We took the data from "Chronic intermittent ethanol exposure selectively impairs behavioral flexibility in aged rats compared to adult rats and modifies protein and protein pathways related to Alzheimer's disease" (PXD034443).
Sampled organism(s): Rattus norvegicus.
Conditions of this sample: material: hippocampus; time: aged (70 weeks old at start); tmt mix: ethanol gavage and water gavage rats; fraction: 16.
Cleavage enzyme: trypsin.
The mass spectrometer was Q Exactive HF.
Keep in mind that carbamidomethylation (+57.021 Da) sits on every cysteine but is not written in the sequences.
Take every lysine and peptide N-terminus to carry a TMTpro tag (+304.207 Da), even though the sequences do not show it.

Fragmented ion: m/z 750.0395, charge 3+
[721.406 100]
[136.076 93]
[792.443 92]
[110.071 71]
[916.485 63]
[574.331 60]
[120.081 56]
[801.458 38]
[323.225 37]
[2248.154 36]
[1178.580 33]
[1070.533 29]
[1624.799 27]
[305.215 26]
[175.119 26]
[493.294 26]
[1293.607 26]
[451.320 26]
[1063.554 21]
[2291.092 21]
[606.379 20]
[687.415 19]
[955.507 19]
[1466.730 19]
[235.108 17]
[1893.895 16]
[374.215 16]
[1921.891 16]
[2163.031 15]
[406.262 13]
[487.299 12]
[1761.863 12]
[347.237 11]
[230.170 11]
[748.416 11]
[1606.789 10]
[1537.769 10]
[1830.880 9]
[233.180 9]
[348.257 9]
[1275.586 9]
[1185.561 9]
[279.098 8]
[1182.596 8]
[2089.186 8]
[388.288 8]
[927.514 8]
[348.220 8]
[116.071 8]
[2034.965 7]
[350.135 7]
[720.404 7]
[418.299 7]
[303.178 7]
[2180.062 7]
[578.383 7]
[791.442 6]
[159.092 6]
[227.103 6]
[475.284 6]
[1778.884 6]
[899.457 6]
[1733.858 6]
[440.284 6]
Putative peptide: TSIDAYDN(deam)FDNISLAQR
Reliability: near certain, 99%
Mods: deamidation on N8; Theoretical neutral mass: 2247.0980 Da; Explained intensity: 64%; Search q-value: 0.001; Neutral mass: 2247.097 Da
Assigned peaks:
175.119  y1
303.178  y2
374.215  y3
487.299  y4
574.331  y5
687.415  y6
801.458  y7
916.485  y8
1063.554  y9
1178.580  y10
1293.607  y11
406.262  b1
493.294  b2
606.379  b3
721.406  b4
792.443  b5
955.507  b6
1070.533  b7
1185.561  b8
899.457  y8-NH3
475.284  b2-H2O
578.383  a3
927.514  a6
235.108  AY internal
279.098  YD internal
350.135  DAY internal
120.081  immonium F
136.076  immonium Y
305.215  whole tag